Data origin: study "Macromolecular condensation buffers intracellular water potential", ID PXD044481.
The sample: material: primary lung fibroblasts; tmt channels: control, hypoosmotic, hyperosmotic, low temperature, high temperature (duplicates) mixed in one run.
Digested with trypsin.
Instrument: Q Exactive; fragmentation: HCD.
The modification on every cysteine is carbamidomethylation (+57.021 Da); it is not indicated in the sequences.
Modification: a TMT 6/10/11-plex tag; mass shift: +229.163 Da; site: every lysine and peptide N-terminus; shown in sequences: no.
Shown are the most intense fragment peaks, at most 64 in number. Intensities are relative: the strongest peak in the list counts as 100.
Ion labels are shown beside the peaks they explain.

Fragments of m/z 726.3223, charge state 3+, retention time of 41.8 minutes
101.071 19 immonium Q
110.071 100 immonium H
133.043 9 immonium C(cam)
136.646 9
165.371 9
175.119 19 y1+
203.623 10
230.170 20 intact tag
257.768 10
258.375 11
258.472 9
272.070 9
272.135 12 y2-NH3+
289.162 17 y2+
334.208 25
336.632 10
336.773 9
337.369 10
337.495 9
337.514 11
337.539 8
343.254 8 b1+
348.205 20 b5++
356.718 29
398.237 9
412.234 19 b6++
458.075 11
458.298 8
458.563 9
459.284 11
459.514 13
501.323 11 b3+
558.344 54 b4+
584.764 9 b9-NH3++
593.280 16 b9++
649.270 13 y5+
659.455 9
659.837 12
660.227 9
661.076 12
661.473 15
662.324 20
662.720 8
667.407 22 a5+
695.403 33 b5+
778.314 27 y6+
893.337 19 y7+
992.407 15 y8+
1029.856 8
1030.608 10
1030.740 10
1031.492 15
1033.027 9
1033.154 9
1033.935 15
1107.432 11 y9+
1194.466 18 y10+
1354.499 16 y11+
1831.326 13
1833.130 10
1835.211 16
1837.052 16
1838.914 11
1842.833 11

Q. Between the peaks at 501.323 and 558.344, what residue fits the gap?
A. Taking the difference yields 57.021, in agreement with glycine (G), residue mass 57.021.

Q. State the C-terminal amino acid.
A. It is arginine (R).

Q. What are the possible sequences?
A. IGTGHQCSDVDECAENR (confidence 99%)

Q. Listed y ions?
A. y1, y2, y5, y6, y7, y8, y9, y10 and y11.

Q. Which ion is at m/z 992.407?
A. The m/z 992.407 peak is y8+, meaning the last 8 residues (VDECAENR), charge 1+.

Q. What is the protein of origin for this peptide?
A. Nidogen-2 (Nid2, O88322), residues 907 to 923; number of other genes with the same peptide: 1.

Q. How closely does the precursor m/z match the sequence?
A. The m/z calculates to 726.3231, so the error is -1.2 ppm.